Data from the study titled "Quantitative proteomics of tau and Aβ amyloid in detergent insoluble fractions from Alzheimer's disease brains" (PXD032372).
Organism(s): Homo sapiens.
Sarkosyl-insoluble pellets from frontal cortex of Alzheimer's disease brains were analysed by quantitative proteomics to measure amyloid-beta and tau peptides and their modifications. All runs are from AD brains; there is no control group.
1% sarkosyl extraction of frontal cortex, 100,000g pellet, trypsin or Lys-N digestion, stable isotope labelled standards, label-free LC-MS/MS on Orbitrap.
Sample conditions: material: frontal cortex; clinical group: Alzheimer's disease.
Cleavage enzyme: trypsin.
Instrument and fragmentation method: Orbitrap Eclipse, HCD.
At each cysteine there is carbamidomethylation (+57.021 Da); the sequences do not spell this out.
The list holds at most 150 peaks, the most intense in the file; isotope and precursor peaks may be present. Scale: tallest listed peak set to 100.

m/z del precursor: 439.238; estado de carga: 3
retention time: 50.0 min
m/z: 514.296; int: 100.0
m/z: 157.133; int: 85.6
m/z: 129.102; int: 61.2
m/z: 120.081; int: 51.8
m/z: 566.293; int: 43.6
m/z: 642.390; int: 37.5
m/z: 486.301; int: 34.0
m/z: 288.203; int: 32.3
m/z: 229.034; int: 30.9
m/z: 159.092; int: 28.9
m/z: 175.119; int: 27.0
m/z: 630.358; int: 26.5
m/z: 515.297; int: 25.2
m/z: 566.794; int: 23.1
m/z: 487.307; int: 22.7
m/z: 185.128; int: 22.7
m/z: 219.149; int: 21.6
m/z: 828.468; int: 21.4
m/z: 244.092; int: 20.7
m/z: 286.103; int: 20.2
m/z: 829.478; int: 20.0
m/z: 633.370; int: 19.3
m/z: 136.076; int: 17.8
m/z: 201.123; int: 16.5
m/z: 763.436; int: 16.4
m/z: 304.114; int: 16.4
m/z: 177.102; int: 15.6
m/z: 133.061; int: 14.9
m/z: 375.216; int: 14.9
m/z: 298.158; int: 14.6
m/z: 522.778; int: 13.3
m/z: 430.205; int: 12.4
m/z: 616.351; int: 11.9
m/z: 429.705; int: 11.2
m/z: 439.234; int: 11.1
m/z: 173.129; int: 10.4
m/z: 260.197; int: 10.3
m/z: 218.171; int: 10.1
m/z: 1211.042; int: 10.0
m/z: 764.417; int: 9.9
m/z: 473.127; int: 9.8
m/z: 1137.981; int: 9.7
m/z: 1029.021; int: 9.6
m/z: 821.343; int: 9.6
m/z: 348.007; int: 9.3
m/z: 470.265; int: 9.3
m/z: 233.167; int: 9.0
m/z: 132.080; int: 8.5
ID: ALSSEWKPEIR
Assignment confidence: confident
Modified residues: none
Theoretical neutral mass: 1314.6932 Da
Share of listed intensity explained: 50%
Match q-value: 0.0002
Protein match: Neural cell adhesion molecule 1 (NCAM1, P13591)
Protein's organism: Homo sapiens
Annotated peaks: 514.296 = y4; 157.133 = a2; 566.293 = y9 2+; 642.390 = y5; 288.203 = y2; 159.092 = imm. W; 175.119 = y1; 515.297 = y4 isotope; 566.794 = y9 2+ isotope; 185.128 = b2; 828.468 = y6; 286.103 = int SSE-H2O; 829.478 = y6 isotope; 201.123 = int LS; 304.114 = int SSE; 522.778 = y8 2+; 173.129 = int LS-CO